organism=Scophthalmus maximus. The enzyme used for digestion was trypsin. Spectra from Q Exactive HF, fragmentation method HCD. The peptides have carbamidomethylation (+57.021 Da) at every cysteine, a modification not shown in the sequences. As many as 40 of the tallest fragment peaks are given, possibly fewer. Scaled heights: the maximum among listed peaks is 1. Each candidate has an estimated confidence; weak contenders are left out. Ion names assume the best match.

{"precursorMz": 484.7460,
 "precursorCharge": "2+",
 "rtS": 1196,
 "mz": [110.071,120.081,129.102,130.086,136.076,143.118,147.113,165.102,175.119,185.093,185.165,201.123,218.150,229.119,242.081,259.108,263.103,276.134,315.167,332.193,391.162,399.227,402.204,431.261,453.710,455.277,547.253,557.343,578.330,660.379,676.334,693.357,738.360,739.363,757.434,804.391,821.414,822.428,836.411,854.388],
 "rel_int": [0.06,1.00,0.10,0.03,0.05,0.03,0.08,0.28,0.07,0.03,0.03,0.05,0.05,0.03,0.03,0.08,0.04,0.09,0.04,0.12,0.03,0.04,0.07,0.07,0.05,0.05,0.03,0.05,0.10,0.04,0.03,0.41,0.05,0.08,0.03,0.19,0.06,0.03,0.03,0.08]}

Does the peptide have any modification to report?
No modification to report.

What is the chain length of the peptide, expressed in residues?
8 residues.

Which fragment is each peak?
mz,ion
120.081,Imm-F
129.102,y1-H2O+
130.086,y1-NH3+
147.113,y1+
201.123,y2-NH3+
218.150,y2+
259.108,b2-NH3+
263.103,int DF
276.134,b2+
315.167,y3-NH3+
332.193,y3+
391.162,b3+
402.204,y7-H2O++
431.261,y4+
578.330,y5+
676.334,y6-NH3+
693.357,y6+
804.391,y7-NH3+
821.414,y7+

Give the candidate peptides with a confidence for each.
FQDFVNAK
Posterior probability: 99%
Alternatives: none in contention

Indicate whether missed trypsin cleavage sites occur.
The peptide contains none.

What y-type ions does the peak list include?
y1, y2, y3, y4, y5, y6 and y7.